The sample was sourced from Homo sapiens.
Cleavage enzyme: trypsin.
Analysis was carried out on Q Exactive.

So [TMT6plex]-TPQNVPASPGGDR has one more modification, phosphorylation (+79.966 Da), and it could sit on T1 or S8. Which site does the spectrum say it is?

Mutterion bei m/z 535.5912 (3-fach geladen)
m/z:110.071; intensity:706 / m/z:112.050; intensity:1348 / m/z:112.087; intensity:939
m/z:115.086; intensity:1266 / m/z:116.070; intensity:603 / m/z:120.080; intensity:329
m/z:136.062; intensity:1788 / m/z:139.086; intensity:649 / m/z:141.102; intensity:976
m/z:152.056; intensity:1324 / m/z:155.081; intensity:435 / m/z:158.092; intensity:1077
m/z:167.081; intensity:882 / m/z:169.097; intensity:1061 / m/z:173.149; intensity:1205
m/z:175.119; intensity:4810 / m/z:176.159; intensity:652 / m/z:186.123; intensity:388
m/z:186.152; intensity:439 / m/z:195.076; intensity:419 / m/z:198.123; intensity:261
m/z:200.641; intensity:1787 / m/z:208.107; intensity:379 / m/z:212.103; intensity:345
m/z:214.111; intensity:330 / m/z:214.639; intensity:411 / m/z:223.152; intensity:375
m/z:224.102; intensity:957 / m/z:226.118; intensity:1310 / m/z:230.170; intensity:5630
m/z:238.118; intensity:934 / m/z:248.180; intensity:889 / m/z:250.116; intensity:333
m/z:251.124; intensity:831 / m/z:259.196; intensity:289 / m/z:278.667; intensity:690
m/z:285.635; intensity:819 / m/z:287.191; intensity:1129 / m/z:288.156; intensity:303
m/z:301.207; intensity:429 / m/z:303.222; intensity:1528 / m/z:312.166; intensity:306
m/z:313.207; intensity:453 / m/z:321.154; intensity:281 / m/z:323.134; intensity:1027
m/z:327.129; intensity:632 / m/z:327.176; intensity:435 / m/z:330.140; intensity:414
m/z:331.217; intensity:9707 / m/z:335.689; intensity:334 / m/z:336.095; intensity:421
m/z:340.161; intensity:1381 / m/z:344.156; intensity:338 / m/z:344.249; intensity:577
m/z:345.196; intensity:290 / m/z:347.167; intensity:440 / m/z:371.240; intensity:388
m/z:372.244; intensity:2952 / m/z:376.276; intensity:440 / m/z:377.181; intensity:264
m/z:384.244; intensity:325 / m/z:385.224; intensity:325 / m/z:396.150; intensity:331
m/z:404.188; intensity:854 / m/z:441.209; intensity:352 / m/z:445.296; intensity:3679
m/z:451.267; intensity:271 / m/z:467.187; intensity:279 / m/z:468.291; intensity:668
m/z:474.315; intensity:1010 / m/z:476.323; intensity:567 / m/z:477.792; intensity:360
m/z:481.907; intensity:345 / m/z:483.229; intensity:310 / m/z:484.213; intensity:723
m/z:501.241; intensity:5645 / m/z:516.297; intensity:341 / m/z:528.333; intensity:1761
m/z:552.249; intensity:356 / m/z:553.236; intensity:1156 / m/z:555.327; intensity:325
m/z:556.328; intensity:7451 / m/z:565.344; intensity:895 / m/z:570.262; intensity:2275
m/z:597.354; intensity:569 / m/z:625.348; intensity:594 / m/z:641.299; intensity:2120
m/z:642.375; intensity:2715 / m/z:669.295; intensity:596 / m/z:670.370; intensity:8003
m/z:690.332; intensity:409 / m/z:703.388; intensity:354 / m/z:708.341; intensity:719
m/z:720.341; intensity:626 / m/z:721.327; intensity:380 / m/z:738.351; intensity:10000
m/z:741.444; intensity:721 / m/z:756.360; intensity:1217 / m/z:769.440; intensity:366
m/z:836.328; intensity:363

S8 is the site: [TMT6plex]-TPQNVPAS[Phospho]PGGDR. The observation of b1 at 331.217, b3 at 556.328 and b4 at 670.370 is consistent with S8 and inconsistent with T1.

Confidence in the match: 99%
Marked peaks:
- immonium R-NH3, 112.087
- internal-PA-CO, 141.102
- internal-PG, 155.081
- y1-NH3, 158.092
- internal-PA, 169.097
- y1, 175.119
- internal-PQ-CO, 198.123
- internal-PGG, 212.103
- internal-PQ, 226.118
- whole tag, 230.170
- y5 2+, 251.124
- y6-H3PO4 2+, 285.635
- a1, 303.222
- y7-H3PO4 2+, 321.154
- internal-PGGD, 327.129
- y3-NH3, 330.140
- b1, 331.217
- internal-PAS[Phospho], 336.095
- internal-PQN, 340.161
- y3, 347.167
- y4, 404.188
- y5-H2O, 483.229
- y5-NH3, 484.213
- y5, 501.241
- a3, 528.333
- b3, 556.328
- y6-H3PO4, 570.262
- y7-H3PO4, 641.299
- a4, 642.375
- b4, 670.370
- y8-H3PO4, 738.351
- a5, 741.444
- b5, 769.440
- y8, 836.328